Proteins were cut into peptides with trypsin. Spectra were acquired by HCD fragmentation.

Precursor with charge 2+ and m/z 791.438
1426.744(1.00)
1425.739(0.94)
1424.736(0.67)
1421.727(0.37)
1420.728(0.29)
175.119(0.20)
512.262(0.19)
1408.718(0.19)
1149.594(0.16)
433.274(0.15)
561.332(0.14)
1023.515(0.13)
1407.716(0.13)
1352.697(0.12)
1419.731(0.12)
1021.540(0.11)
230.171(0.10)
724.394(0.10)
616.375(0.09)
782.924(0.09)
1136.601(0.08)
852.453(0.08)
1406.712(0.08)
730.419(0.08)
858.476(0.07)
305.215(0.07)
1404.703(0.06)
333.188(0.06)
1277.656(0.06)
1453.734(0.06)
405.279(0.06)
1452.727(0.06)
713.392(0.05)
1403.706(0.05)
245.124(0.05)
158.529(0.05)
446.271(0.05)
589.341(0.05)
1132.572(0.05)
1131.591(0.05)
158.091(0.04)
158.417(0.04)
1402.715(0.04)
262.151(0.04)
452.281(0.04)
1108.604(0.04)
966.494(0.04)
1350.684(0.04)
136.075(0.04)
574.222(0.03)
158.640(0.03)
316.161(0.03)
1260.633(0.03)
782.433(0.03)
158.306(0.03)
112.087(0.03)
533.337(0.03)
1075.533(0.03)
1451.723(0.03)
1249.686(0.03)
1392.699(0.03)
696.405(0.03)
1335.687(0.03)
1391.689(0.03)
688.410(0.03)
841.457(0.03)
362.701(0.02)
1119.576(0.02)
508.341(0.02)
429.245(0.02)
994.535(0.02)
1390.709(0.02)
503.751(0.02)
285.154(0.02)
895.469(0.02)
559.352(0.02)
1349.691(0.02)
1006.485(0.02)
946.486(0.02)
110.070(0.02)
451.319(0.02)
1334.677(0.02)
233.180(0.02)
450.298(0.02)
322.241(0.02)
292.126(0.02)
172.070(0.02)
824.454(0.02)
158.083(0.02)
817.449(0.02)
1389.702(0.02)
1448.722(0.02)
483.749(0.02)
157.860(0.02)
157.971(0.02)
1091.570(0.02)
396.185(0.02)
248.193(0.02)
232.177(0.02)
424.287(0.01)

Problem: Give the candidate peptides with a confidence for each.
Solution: [+304.2071]-QQYQNGLLASR (0.99)

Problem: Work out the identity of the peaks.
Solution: [(112.087, "imm(R-NH3)"), (136.075, "imm(Y)"), (158.091, "y1-NH3"), (175.119, "y1"), (245.124, "y2-NH3"), (262.151, "y2"), (285.154, "NGL internal"), (305.215, "cleaved tag"), (316.161, "y3-NH3"), (333.188, "y3"), (405.279, "a1"), (429.245, "y4-NH3"), (433.274, "b1"), (446.271, "y4"), (533.337, "a2"), (559.352, "y5"), (561.332, "b2"), (616.375, "y6"), (696.405, "a3"), (713.392, "y7-NH3"), (724.394, "b3"), (730.419, "y7"), (782.433, "parent-H2O^2"), (782.924, "parent-NH3^2"), (824.454, "a4"), (841.457, "y8-NH3"), (852.453, "b4"), (858.476, "y8"), (966.494, "b5"), (1006.485, "b6-NH3"), (1021.540, "y9"), (1023.515, "b6"), (1108.604, "a7"), (1119.576, "b7-NH3"), (1131.591, "y10-H2O"), (1132.572, "y10-NH3"), (1136.601, "b7"), (1149.594, "y10"), (1249.686, "b8")]